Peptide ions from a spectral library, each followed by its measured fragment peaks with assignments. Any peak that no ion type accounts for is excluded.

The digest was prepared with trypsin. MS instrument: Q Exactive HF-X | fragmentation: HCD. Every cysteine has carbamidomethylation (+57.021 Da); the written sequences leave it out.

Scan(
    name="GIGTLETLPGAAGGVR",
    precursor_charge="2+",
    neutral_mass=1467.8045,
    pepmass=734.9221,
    peaks={131.084: (2, "internal GT-CO"), 143.120: (9, "a2"), 159.079: (3, "internal GT"), 171.115: (6, "b2"), 175.122: (4, "y1"), 187.147: (3, "internal TL-CO"), 215.142: (5, "internal TL"), 228.137: (3, "b3"), 243.137: (5, "internal LE"), 254.153: (5, "internal IGT-H2O"), 272.162: (3, "internal IGT"), 301.192: (2, "a4"), 311.176: (9, "b4-H2O"), 326.177: (2, "internal TLE-H2O"), 329.187: (10, "b4"), 344.187: (2, "internal TLE"), 388.236: (2, "y4"), 401.208: (3, "internal GTLE"), 414.279: (5, "a5"), 424.261: (8, "b5-H2O"), 442.273: (2, "b5"), 459.277: (3, "y5"), 543.324: (3, "a6"), 553.306: (5, "b6-H2O"), 571.320: (2, "b6"), 587.335: (5, "y7"), 654.354: (7, "b7-H2O"), 672.368: (3, "b7"), 684.389: (100, "y8"), 725.911: (2, "parent-H2O++"), 767.442: (7, "b8-H2O"), 797.475: (17, "y9"), 898.524: (27, "y10"), 1009.567: (3, "y11-H2O"), 1027.567: (28, "y11"), 1140.655: (12, "y12")}
)
Reliability: 99%

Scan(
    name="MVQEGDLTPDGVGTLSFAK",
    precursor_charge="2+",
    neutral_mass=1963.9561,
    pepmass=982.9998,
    peaks={101.073: (16, "imm Q"), 104.055: (3, "imm M"), 129.104: (7, "y1-H2O"), 147.115: (7, "y1"), 201.126: (5, "y2-NH3"), 203.124: (23, "a2"), 218.153: (6, "y2"), 228.138: (7, "internal VQ"), 231.120: (14, "b2"), 258.112: (15, "internal QE"), 315.134: (5, "internal QEG"), 359.180: (26, "b3"), 365.225: (5, "y3"), 369.181: (4, "internal PDGV"), 430.163: (13, "internal QEGD"), 452.258: (13, "y4"), 488.224: (9, "b4"), 565.345: (5, "y5"), 660.274: (12, "b6"), 723.418: (18, "y7"), 745.368: (4, "a7"), 773.360: (6, "b7"), 856.404: (7, "b8-H2O"), 858.937: (9, "y17-H2O++"), 874.414: (9, "b8"), 879.505: (18, "y9"), 994.529: (4, "y10"), 1073.585: (5, "y11-H2O"), 1091.588: (100, "y11"), 1125.513: (7, "b11-H2O"), 1192.637: (32, "y12"), 1305.722: (10, "y13"), 1420.753: (6, "y14"), 1477.774: (15, "y15"), 1606.812: (8, "y16")}
)
Reliability: 99%